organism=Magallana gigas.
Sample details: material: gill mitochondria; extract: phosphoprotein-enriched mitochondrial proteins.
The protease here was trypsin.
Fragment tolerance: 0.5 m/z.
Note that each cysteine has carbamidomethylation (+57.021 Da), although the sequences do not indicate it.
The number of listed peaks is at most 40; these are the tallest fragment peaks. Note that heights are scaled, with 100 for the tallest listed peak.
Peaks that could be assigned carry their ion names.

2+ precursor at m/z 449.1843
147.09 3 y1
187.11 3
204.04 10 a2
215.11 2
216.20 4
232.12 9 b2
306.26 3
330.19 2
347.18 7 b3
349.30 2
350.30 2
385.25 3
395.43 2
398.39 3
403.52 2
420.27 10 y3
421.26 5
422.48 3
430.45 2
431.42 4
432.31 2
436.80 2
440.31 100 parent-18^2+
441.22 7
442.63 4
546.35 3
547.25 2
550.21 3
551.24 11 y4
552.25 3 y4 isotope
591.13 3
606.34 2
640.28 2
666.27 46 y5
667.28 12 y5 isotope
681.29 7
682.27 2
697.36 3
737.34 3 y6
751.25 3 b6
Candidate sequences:
* CADMCLK, probability 0.99
Monoisotopic mass: 896.3554 Da
Precursor error: -1.5 ppm
Explained intensity: 72%
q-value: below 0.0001